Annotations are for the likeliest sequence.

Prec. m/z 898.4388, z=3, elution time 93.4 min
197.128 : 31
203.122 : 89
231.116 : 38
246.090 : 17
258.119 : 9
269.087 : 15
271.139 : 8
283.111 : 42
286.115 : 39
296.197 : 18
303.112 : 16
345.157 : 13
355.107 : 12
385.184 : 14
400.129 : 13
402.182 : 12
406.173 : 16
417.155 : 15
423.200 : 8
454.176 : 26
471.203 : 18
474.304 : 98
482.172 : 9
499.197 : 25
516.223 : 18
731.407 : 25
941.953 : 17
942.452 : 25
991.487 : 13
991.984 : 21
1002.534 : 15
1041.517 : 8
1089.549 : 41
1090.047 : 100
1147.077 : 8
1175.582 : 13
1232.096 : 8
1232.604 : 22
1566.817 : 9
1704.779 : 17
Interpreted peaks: 474.30 y4; 731.41 y7 +AAD; 1002.53 y9 +RD; 941.95 y16^2; 991.49 y17^2 +V; 1089.55 y19^2 +PV; 1232.10 y22^2 +NGN; 231.12 b2 +VM; 345.16 b3 +N; 402.18 b4 +G; 516.22 b5 +N; 499.20 b5-NH3; 203.12 a2; 197.13 int(PV); 246.09 int(MN); 286.12 int(NGN); 296.20 int(PVV); 303.11 int(MNG); 417.16 int(MNGN); 423.20 int(FFQ); 942.45 y16^2+i; 991.98 y17^2+i; 1090.05 y19^2+i; 1232.60 y22^2+i
Suggested sequence: VMNGNPVVFFQDVEDRDAADSLVR
Certainty: strong
Mods: none
Elemental formula: C116H181N33O39S
Mass error: +1.1 ppm
Matched intensity: 75%
Cleavages seen: 9 of 23
Measured neutral mass: 2692.295 Da
Order not shown by the fragments: V1-M2, P6-V7, F9-D15, R16-D17, A18-D20, S21-R24

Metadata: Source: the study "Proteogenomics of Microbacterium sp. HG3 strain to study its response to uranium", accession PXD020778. Sampled organism(s): Microbacterium sp. Experimental condition: strain: HG3. Protein cleavage by trypsin. Recorded on Q Exactive HF.